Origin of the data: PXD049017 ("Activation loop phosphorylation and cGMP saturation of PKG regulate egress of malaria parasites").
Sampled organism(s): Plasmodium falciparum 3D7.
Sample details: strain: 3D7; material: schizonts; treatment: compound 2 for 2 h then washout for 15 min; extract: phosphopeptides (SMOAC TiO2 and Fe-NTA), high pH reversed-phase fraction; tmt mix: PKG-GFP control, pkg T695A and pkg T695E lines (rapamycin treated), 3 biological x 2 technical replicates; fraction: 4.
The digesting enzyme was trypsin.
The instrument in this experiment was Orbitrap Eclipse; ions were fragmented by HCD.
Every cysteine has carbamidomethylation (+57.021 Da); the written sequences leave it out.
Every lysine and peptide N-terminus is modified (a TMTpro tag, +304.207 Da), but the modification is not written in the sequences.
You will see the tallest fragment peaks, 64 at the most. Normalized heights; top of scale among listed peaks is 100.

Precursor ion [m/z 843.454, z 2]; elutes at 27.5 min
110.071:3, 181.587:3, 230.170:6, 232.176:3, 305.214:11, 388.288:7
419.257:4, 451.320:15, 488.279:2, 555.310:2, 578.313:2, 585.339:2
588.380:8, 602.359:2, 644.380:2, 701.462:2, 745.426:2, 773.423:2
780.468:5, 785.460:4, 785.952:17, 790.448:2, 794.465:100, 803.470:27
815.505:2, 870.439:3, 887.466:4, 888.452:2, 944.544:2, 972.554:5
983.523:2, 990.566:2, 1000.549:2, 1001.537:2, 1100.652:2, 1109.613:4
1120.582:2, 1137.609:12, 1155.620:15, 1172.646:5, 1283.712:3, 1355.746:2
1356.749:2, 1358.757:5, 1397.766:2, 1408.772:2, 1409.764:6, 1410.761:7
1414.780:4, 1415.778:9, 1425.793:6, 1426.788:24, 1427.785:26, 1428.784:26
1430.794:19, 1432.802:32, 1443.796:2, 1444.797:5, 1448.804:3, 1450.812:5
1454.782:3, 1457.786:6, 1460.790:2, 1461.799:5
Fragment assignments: imm H = 110.071 | intact tag = 305.214 | b1 = 419.257 | y1 = 451.320 | b2-H3PO4 = 488.279 | y7-H3PO4^2+ = 585.339 | y2 = 588.380 | b3-H3PO4 = 644.380 | y3 = 701.462 | b4-H3PO4 = 773.423 | parent-H3PO4^2+ = 794.465 | y4 = 815.505 | b5-H3PO4 = 887.466 | y5 = 944.544 | b6-H3PO4 = 1000.549 | y6 = 1100.652 | b7-H3PO4 = 1137.609
Interpretation: NS(ph)RENIHK
Assignment confidence: 99%
Modifications: phosphorylation on S2 | Share of listed intensity explained: 35% | Bond coverage: 7 of 7 | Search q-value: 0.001 | Protein match: Protein phosphatase 1 regulatory subunit 21 N-terminal domain-containing protein (PF3D7_0406700, C0H492) | Protein positions: 82-89 | Organism: Plasmodium falciparum | Measured neutral mass: 1684.893 Da | Stretches of unproven order: none